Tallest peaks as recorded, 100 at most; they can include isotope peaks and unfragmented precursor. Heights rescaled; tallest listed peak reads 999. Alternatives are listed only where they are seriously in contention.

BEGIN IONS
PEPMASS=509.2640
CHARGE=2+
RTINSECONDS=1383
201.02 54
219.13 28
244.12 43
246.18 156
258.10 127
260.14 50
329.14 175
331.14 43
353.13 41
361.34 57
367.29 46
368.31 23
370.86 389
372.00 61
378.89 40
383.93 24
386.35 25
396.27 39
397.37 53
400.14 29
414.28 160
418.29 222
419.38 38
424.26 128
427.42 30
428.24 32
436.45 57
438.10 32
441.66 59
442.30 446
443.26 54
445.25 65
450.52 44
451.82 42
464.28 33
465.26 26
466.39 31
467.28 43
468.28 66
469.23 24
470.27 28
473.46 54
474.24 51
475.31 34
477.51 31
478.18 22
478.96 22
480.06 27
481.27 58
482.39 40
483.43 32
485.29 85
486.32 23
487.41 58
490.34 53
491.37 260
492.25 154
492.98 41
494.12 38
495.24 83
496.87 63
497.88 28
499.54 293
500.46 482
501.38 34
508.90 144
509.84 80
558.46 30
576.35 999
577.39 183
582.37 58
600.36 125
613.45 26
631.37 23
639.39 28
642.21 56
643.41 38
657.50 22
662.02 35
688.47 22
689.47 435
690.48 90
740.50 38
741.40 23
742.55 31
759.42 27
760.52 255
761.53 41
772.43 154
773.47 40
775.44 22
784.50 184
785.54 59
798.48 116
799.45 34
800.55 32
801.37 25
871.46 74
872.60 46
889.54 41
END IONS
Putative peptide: AGEALASGDVK - 99%
Mods: none | Molecular formula: C42H72N12O17 | Theoretical neutral mass: 1016.5138 Da | Precursor mass error: -0.4 ppm | Cleavages seen: 7 of 10 | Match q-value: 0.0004 | Protein match: Phosphoribosylformylglycinamidine synthase (SAMN02745229_03150, A0A1M6BFQ8) | Location: 643-653 | Taxon: Butyrivibrio fibrisolvens
Peak annotations:
246.18,y2
258.10,b3
329.14,b4
361.34,y3
414.28,a5
418.29,y4
419.38,y4 iso1
424.26,b5-H2O
442.30,b5
443.26,b5 iso1
485.29,a6
495.24,b6-H2O
500.46,precursor-H2O^2
576.35,y6
577.39,y6 iso1
582.37,b7-H2O
600.36,b7
639.39,b8-H2O
689.47,y7
690.48,y7 iso1
760.52,y8
761.53,y8 iso1
772.43,b9
773.47,b9 iso1
889.54,y9

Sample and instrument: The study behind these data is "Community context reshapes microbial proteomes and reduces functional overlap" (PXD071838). The peptides result from digestion with trypsin. For these spectra the fragmentation method was CID. Fragment m/z values are accurate only to about 0.5.